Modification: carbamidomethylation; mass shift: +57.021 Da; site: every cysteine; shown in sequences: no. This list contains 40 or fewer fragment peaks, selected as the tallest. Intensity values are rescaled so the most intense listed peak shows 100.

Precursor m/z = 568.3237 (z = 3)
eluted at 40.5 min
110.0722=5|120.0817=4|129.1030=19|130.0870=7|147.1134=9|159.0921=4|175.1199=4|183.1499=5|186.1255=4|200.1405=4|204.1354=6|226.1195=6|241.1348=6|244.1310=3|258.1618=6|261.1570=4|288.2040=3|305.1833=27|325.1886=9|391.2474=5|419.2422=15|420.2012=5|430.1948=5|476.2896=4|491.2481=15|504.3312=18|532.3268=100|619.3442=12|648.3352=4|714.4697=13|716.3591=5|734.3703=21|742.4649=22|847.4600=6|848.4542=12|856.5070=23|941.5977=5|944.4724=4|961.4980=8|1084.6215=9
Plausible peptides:
1) RYVLPLNIDKADTGK, 0.99
Calculated mass: 1701.9414 Da | Order not shown by the fragments: R1-V3, P5-L6, A11-D12
Peak identities: 129.1030 is y1-18; 130.0870 is y1-17; 147.1134 is y1; 186.1255 is y2-18; 200.1405 is internal KA; 204.1354 is y2; 244.1310 is internal DK; 305.1833 is y3; 325.1886 is internal PLN; 391.2474 is a3; 419.2422 is b3; 430.1948 is internal DKAD; 476.2896 is b8-18(2+); 491.2481 is y5; 504.3312 is a4; 532.3268 is b4; 619.3442 is y6; 714.4697 is a6; 716.3591 is y7-18; 734.3703 is y7; 742.4649 is b6; 847.4600 is y8; 856.5070 is b7; 944.4724 is y9-17; 961.4980 is y9; 1084.6215 is b9

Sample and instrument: Species: Homo sapiens. Enzyme: trypsin. Fragmented using HCD.